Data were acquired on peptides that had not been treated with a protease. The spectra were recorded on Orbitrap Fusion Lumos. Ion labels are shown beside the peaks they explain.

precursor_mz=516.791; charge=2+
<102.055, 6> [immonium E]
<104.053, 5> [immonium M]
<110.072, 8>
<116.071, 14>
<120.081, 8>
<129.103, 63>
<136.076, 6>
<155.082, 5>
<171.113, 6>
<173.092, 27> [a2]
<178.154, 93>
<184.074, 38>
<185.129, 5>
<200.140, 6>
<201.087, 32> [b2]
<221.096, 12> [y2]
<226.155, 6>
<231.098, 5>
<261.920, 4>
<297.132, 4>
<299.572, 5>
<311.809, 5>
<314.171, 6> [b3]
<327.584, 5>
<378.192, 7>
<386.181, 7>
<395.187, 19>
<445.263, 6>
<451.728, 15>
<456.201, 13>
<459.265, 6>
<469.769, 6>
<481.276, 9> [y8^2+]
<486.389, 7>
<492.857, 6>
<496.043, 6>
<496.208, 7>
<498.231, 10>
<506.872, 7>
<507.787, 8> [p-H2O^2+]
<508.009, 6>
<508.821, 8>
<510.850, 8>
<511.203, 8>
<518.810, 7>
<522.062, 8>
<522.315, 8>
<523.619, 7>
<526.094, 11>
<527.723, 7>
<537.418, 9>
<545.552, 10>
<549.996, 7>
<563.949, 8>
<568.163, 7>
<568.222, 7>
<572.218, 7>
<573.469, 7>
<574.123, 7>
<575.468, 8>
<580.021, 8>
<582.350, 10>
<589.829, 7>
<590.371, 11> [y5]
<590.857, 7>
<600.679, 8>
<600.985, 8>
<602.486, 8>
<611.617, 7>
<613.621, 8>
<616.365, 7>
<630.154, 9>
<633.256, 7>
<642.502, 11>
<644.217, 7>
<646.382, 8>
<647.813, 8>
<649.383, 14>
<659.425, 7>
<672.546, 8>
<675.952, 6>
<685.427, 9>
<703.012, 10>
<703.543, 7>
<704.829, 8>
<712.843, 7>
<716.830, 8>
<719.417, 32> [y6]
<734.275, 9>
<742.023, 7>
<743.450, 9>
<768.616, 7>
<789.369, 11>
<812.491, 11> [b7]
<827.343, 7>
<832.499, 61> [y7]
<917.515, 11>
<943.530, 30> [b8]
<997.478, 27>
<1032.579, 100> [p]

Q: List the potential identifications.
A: AELEKLKMA
Certainty: 99%

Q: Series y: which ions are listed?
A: y2, y5, y6, y7 and y8.

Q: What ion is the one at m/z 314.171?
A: The ion b3 accounts for m/z 314.171: the first 3 residues (AEL), charge 1+.